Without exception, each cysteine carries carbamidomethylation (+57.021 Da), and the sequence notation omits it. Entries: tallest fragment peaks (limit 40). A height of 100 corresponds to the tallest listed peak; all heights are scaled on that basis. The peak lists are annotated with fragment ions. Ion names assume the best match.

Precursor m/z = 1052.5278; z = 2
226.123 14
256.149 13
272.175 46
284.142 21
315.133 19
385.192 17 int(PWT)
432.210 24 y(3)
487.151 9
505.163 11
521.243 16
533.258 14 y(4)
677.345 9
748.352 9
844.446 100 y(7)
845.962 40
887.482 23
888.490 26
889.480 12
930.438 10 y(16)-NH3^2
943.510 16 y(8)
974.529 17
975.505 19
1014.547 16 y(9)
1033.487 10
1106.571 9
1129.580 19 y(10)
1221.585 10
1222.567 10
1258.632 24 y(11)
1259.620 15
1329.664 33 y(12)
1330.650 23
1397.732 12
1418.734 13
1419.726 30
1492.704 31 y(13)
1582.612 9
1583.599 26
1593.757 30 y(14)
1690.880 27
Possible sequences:
1) GGIPWTYAEDAVPTLTPCR, 98%
Modified residues: only the fixed ones | Calculated monoisotopic mass: 2103.0095 Da | Mass error: +15.0 ppm | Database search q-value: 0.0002 | Protein match: Cytochrome b-c1 complex subunit 1, mitochondrial (UQCRC1, P31930) | Taxon: Homo sapiens | Observed mass: 2103.041 Da | Cleavage: one end was not made by the enzyme | Stretches of unproven order: G1-W5, P13-L15, P17-R19

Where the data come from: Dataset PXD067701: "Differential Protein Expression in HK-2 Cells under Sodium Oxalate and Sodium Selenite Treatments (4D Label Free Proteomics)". Species: Homo sapiens. Conditions of this sample: strain: HK-2; material: cells. The protease here was trypsin. Setup: Q Exactive, HCD.